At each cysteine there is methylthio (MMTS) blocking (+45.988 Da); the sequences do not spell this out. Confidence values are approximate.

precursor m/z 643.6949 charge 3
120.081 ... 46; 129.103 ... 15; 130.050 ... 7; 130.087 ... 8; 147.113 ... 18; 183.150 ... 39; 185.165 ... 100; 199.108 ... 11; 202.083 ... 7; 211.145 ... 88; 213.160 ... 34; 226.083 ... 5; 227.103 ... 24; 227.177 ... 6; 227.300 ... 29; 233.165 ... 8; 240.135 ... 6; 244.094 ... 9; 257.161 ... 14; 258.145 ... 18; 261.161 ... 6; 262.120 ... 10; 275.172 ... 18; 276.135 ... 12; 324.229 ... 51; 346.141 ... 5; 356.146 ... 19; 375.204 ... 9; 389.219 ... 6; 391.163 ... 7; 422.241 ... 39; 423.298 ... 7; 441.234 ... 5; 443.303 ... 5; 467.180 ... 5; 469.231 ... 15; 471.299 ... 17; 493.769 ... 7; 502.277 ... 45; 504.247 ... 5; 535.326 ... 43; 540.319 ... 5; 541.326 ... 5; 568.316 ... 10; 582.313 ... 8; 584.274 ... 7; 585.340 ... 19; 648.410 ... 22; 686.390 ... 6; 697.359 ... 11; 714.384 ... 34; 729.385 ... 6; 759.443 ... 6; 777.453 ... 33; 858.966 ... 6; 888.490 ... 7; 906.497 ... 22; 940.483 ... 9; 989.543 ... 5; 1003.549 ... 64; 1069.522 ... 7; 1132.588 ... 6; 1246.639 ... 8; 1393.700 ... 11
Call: VIPLIFNEPEEILFQK
Assignment confidence: 0.99
Lower-ranked matches: n/a
Molecular formula: C93H145N19O25
Calculated mass: 1928.0659 Da
Matched intensity: 89%
Bonds covered: 13 of 15
Explained peaks: 120.08: immonium F, 129.10: y1-H2O, 130.09: y1-NH3, 147.11: y1, 183.15: internal IP-CO, 185.17: a2, 199.11: internal EP-CO, 211.15: internal IP, 213.16: b2, 226.08: internal NE-H2O, 227.10: internal EP, 227.18: internal LI, 233.17: internal IF-CO, 244.09: internal NE, 257.16: y2-H2O, 258.15: y2-NH3, 261.16: internal IF, 262.12: internal FN, 275.17: y2, 276.14: internal FQ, 324.23: internal IPL, 356.15: internal EPE, 375.20: internal IFN, 389.22: internal LFQ, 391.16: internal FNE, 422.24: y3, 423.30: b4, 469.23: internal PEEI, 471.30: internal PLIF, 493.77: y8-NH3++, 502.28: y8++, 504.25: internal IFNE, 535.33: y4, 582.31: internal PEEIL, 585.34: internal PLIFN, 648.41: y5, 697.36: y11++, 714.38: internal PLIFNE, 729.39: internal PEEILF, 759.44: y6-H2O, 777.45: y6, 858.97: y14++, 888.49: y7-H2O, 906.50: y7, 1003.55: y8, 1132.59: y9, 1246.64: y10, 1393.70: y11

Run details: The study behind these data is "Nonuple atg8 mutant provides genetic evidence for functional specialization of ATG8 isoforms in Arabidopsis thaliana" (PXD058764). The sample was obtained from Arabidopsis thaliana. Recorded for this sample: strain: Col-0; material: seedlings, 7-day-old; extract: streptavidin pull-down of biotinylated proteins, on-bead trypsin digest. Digestion of the proteins employed trypsin. Recorded with HCD fragmentation (instrument: Orbitrap Exploris 480).